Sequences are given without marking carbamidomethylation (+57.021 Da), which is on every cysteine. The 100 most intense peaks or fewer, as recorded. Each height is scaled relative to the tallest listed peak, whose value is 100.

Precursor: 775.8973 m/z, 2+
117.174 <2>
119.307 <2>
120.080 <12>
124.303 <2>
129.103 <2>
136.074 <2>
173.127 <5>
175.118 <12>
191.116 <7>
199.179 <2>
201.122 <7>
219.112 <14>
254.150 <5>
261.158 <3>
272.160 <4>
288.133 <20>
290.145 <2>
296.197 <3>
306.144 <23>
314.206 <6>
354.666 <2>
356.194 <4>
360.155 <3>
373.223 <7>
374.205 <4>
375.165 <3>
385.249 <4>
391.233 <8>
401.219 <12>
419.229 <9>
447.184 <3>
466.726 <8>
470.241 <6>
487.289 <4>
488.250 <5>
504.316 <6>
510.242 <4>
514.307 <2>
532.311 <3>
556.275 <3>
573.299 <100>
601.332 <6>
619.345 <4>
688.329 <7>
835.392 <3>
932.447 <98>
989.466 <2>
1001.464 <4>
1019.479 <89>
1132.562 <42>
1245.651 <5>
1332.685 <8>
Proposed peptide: FASLLSPFDPSVDR
Confidence: confident, 99%
Matched intensity: 91% | Organism: Toxoplasma gondii
Peak annotations:
- immonium F, 120.080
- internal-SL-CO, 173.127
- y(1), 175.118
- a(2), 191.116
- internal-SL, 201.122
- b(2), 219.112
- internal-ASL-H2O, 254.150
- internal-ASL, 272.160
- b(3)-H2O, 288.133
- y(2), 290.145
- internal-SLL-H2O, 296.197
- b(3), 306.144
- internal-SLL, 314.206
- internal-PFD, 360.155
- a(4), 391.233
- b(4)-H2O, 401.219
- b(4), 419.229
- internal-SPFD, 447.184
- y(8) 2+, 466.726
- a(5), 504.316
- y(9) 2+, 510.242
- b(5)-H2O, 514.307
- b(5), 532.311
- y(5)-NH3, 556.275
- y(5), 573.299
- b(6)-H2O, 601.332
- b(6), 619.345
- y(6), 688.329
- y(7), 835.392
- y(8), 932.447
- y(9)-H2O, 1001.464
- y(9), 1019.479
- y(10), 1132.562
- y(11), 1245.651
- y(12), 1332.685

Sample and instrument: Taxonomy: Toxoplasma gondii ME49. Experimental condition: strain: ME49; extract: in-gel tryptic digest. enzyme=trypsin. Tandem mass spectra were obtained on Orbitrap Eclipse.